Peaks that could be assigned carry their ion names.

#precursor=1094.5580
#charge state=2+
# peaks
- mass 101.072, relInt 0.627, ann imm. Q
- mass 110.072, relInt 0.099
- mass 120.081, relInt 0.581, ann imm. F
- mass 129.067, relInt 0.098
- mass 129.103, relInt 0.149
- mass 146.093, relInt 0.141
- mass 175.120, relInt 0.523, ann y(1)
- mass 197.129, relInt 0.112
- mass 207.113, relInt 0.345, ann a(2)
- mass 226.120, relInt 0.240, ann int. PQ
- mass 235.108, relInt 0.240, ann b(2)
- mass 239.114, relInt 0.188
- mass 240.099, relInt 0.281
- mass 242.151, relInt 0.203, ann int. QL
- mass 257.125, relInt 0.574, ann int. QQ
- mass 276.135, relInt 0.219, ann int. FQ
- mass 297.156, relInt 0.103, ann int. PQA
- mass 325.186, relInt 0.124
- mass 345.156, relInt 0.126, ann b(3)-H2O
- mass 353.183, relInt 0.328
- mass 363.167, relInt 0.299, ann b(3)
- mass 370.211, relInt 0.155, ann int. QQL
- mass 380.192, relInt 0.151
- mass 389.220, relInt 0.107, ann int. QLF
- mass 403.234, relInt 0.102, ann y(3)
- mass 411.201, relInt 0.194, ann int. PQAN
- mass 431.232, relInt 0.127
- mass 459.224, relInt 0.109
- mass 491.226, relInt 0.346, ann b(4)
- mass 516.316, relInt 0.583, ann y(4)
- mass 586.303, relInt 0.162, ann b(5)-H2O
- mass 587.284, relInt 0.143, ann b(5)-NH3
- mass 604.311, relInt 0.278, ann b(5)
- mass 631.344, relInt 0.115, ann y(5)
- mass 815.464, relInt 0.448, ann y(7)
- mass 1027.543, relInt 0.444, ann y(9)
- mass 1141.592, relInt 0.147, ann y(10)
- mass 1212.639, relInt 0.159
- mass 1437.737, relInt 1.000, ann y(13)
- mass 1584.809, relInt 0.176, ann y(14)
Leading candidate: SFQQLFPQANPDALDLLDR
Probability correct: 0.99
Close rivals: none
Elemental formula: C98H150N26O31 | Precursor error: +2.5 ppm | Explained intensity: 80% | Bond coverage: 12 of 18 | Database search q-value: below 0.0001

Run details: The sample under study is from Neurospora crassa. Sample conditions: strain: FGSC 2489; genotype: wild type; medium: Vogel's salts, pre-grown on 2% sucrose; treatment: cellobiose; dose: 0.5%; time: 2 minute. The peptides result from digestion with trypsin. Recorded on Q Exactive.